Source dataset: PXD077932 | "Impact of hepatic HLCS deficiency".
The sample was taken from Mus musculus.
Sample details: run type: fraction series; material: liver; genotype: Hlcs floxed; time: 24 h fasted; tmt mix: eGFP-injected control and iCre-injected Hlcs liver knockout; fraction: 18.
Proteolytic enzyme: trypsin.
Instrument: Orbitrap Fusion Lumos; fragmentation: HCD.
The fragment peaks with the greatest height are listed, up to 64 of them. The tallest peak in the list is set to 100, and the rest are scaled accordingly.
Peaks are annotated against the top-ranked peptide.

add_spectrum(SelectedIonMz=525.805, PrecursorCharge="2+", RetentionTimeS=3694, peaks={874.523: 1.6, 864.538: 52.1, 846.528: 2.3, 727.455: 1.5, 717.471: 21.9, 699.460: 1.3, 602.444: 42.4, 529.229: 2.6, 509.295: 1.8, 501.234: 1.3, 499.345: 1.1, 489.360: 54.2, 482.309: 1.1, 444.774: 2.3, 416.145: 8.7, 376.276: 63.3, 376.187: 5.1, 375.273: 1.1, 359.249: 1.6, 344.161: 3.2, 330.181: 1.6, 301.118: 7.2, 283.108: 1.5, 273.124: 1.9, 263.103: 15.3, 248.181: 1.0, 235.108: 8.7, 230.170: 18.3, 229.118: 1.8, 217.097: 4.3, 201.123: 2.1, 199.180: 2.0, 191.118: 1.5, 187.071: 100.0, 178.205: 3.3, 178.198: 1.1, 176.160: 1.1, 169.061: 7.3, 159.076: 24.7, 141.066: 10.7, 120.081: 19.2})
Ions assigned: 376.276 y(1), 489.360 y(2), 602.444 y(3), 864.538 y(5), 187.071 b(2), 359.249 y(1)-NH3, 846.528 y(5)-H2O, 169.061 b(2)-H2O, 159.076 a(2), 235.108 int(DF-CO), 263.103 int(DF), 376.187 int(DFL), 120.081 immonium F, 230.170 tag ion
Proposed peptides:
  [+42.0106]-SGDFLIK[+229.1629] - 35%
  [+42.0106]-SGDFILK[+229.1629] - 35%
  [+42.0106]-SGFDLIK[+229.1629] - 25%
Observed mass: 1049.595 Da